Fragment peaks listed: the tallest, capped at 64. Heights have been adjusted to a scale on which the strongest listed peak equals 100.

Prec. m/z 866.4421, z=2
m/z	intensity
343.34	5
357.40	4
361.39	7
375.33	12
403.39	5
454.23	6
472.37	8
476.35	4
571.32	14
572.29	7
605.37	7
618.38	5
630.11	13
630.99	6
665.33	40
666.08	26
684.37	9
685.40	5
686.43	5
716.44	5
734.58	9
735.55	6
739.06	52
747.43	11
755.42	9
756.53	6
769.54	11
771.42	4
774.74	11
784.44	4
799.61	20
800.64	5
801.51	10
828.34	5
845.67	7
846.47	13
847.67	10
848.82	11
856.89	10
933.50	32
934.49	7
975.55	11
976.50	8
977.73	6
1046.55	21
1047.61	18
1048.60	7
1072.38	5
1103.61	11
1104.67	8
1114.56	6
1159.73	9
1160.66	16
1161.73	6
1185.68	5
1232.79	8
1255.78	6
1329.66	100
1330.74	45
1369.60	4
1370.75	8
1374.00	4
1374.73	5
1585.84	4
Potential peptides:
* AIAFPEGLSVENDLEK: 99%
Chemical formula: C77H122N18O27
Calculated monoisotopic mass: 1730.8727 Da
Explained intensity: 59%
Cleavages seen: 11 of 15
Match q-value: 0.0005
Precursor neutral mass: 1730.870 Da
Residues the ladder does not order: A1-I2, N12-E15
Peak assignments:
375.33,a4+
403.39,b4+
472.37,a5+
618.38,y5+
665.33,y12++
686.43,b7+
739.06,y13++
747.43,y6+
771.42,a8+
774.74,y14++
799.61,b8+
800.64,b8+ M+1
846.47,y7+
933.50,y8+
934.49,y8+ M+1
1046.55,y9+
1047.61,y9+ M+1
1103.61,y10+
1104.67,y10+ M+1
1114.56,b11+
1232.79,y11+
1329.66,y12+
1330.74,y12+ M+1
1585.84,b15+

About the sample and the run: The study's record names Bathymodiolus thermophilus and Bathymodiolus azoricus. Sample details: material: gill tissue. The proteins had been digested by trypsin. The fragment scans are low resolution (about ±0.5 m/z).